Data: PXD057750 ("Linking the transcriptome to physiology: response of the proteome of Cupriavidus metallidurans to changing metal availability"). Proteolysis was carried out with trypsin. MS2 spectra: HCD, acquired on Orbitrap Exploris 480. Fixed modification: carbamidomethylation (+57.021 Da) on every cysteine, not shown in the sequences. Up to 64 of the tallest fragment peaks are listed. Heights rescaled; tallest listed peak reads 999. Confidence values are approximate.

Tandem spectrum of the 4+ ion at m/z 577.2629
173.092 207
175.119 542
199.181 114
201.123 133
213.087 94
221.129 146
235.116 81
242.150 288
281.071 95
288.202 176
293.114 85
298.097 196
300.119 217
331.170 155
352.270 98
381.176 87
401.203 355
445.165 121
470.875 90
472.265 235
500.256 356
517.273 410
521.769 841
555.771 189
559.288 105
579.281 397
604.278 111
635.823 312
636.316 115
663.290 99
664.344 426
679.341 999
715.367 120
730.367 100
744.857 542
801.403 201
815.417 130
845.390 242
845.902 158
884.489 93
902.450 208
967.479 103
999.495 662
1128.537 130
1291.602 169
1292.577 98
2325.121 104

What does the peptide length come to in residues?
It contains 20 residues.

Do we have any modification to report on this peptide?
No reportable modification.

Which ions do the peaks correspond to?
175.12: y1+ +R, 517.27: y5+, 664.34: y6+ +F, 801.40: y7+ +H, 401.20: y7++, 902.45: y8+ +T, 999.50: y9+ +P, 500.26: y9++, 1128.54: y10+ +E, 1291.60: y11+ +Y, 845.39: y15++, 173.09: b2+ +AT, 555.77: y10-H2O++, 300.12: b5-H2O++, 445.17: int FCH

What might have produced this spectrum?
ATFCHPDSVYEPTHFGVADR
Confidence: 99%

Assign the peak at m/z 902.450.
For m/z 902.450, the assignment is y8+: the last 8 residues (THFGVADR), charge 1+.